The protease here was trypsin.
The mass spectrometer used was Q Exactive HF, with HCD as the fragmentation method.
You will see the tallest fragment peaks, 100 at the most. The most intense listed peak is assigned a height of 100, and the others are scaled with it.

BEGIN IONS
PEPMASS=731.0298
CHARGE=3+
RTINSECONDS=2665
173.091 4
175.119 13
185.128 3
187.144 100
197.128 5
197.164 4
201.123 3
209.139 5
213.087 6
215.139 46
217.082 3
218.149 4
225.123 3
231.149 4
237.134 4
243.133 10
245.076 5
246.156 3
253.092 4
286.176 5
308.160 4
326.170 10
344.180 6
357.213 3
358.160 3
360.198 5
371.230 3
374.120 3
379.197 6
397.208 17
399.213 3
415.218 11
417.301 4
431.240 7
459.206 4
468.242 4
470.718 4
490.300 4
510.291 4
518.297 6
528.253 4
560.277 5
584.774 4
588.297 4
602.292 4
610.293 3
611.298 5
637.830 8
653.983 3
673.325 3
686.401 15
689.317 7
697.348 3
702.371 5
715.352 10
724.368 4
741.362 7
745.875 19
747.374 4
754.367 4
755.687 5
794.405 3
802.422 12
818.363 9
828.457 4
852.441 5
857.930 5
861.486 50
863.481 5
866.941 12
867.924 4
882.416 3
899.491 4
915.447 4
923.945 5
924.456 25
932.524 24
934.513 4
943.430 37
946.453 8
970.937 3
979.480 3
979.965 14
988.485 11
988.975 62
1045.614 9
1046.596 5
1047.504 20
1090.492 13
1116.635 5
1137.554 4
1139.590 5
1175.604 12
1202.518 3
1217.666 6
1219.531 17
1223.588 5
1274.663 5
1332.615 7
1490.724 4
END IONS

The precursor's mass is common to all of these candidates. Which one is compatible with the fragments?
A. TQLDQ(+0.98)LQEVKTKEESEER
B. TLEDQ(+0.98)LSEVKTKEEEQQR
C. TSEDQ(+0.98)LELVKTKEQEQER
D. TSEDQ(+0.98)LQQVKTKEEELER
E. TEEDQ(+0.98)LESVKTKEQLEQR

TLEDQ(+0.98)LSEVKTKEEEQQR, labeled B. A count of matched b and y ions gives 1 for A, 21 for B, 9 for C, 1 for D and 1 for E.

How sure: 99%
Fragment ions: 187.144 is a2, 988.975 is y16++, 215.139 is b2, 924.456 is y15++, 1047.504 is y8, 745.875 is y12++, 979.965 is y16-H2O++, 175.119 is y1, 1175.604 is y9, 802.422 is y13++, 866.941 is y14++, 243.133 is internal LE, 326.170 is b3-H2O, 818.363 is y6, 946.453 is y7, 637.830 is y10++, 689.317 is y5, 431.240 is y3, 344.180 is b3, 560.277 is y4, 857.930 is y14-H2O++, 197.128 is b2-H2O, 245.076 is internal ED, 1274.663 is y10, 702.371 is y11++, 588.297 is y9++, 459.206 is b4, 1490.724 is y12, 915.447 is y15-H2O++, 374.120 is internal EDQ(+0.98), 217.082 is internal SE, 358.160 is internal LED, 357.213 is internal EVK, 201.123 is internal LS, 225.123 is internal LE-H2O, 697.348 is y17+++